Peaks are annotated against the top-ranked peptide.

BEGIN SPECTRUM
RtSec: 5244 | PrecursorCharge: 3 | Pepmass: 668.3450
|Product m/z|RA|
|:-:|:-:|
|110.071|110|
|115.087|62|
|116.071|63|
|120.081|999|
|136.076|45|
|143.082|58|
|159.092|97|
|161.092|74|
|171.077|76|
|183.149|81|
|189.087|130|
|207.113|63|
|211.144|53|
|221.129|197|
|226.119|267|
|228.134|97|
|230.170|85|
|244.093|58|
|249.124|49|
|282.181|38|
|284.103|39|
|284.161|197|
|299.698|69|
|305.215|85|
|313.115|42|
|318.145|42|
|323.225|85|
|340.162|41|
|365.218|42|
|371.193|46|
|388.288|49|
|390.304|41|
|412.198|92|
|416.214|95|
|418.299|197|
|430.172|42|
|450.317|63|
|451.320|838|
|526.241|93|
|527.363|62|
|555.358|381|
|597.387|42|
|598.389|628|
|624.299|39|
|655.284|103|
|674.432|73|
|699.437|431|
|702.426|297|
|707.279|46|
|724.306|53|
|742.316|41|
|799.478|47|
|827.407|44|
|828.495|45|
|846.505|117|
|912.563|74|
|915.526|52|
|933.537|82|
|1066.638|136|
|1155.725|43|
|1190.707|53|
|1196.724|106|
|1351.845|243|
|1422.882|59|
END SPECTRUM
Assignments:
y1 +K(tmtpro)	451.320
y2 +F	598.389
y2++	299.698
y3 +T	699.437
y4 +F	846.505
y5 +S	933.537
b2 +ST	189.087
b4 +LN	416.214
b7 +PQW	827.407
y4-H2O	828.495
y5-H2O	915.526
b2-H2O	171.077
b3-H2O	284.161
b6-NH3	624.299
a2	161.092
FT-CO internal	221.129
PQ internal	226.119
LN internal	228.134
NE internal	244.093
FT internal	249.124
NPQ internal	340.162
PQW internal	412.198
WNE internal	430.172
NPQW internal	526.241
PQWNE internal	655.284
PQWNES internal	742.316
imm(F)	120.081
imm(W)	159.092
whole tag	305.215
Candidate peptides:
- STLNPQWNESFTFK(tmtpro): 0.99
Molecular formula: C86[13C]7H136N20[15N]2O27
Calculated mass: 2002.0121 Da
Matched intensity: 63%
Backbone bonds with an ion: 8 of 13
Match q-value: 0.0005
Protein match: Protein kinase C alpha type (Prkca, P05696)
Organism: Rattus norvegicus
Precursor neutral mass: 2002.013 Da

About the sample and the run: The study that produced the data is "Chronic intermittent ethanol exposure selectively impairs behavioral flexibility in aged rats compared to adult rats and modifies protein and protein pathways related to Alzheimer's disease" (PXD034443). Organism(s): Rattus norvegicus. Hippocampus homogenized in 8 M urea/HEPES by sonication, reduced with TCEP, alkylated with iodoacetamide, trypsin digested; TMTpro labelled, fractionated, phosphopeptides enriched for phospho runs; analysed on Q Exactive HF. Sample conditions: material: hippocampus; time: young adult (8 weeks old at start); tmt mix: ethanol gavage and water gavage rats; fraction: 2. Digestion of the proteins employed trypsin. These spectra were measured on Q Exactive HF.